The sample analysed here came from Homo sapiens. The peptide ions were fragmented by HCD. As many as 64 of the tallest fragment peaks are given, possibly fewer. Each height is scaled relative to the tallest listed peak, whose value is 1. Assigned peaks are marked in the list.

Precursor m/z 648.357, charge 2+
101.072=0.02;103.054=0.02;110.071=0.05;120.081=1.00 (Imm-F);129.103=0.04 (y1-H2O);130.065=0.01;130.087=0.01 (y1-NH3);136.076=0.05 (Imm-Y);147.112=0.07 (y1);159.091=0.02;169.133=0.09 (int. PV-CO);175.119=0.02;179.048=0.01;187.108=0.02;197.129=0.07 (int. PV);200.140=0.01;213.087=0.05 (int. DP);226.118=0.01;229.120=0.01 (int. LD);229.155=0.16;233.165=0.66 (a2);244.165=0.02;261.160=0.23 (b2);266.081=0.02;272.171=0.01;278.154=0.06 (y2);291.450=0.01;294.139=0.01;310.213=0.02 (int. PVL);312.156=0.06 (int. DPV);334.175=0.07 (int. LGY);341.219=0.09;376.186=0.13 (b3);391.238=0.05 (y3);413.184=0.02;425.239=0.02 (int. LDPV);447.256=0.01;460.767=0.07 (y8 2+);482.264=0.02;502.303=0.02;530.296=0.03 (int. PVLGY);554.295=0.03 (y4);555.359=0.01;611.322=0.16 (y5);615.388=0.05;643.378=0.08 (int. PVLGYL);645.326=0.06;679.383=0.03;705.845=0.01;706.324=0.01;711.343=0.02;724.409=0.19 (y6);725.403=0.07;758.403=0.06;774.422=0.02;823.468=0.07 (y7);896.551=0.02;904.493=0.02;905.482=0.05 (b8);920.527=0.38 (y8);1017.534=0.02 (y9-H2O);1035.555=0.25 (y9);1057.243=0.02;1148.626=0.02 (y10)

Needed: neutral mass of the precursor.
1294.699 Da, obtained as 2 × (m/z − 1.00728).

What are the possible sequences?
FLDPVLGYLMK
Reliability: secure

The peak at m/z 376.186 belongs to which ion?
That peak, m/z 376.186, is b3: the first 3 residues (FLD), charge 1+.

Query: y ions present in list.
y1, y2, y3, y4, y5, y6, y7, y8, y9 and y10.

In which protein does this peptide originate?
Transportin-3 (TNPO3, Q9Y5L0), residues 498 to 508.

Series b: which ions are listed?
b2, b3 and b8.